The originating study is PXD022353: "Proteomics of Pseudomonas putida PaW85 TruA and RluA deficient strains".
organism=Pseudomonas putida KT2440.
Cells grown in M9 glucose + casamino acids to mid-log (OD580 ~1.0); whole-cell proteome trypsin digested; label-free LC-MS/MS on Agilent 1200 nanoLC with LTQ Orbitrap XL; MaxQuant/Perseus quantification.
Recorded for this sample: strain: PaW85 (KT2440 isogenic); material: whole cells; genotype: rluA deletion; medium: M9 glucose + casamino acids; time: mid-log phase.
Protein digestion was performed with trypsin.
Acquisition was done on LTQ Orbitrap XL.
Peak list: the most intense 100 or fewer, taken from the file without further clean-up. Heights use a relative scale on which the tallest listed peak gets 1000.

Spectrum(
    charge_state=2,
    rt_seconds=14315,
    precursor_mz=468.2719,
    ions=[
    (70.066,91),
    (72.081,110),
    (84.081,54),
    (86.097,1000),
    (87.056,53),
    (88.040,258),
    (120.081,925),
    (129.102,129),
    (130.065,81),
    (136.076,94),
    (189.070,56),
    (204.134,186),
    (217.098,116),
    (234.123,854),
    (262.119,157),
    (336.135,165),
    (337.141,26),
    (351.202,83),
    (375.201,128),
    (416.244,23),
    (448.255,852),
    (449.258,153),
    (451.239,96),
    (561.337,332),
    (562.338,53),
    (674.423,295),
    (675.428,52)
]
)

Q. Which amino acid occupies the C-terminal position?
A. Lysine (K).

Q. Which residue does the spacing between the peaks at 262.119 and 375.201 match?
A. Delta = 113.082; match: leucine or isoleucine (L/I) (residue mass 113.084).

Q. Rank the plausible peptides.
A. NFLLPFGK
Confidence in the match: 0.99
Alternative assignments: -

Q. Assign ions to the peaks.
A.
mz,ion
70.066,immonium P
84.081,immonium K-NH3
86.097,immonium L/I
87.056,a1+
120.081,immonium F
129.102,y1-H2O+
204.134,y2+
234.123,a2+
262.119,b2+
351.202,y3+
375.201,b3+
448.255,y4+
449.258,y4+ 13C
561.337,y5+
562.338,y5+ 13C
674.423,y6+
675.428,y6+ 13C

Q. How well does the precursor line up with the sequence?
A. Calculation gives m/z 468.2711, hence an error of +1.7 ppm.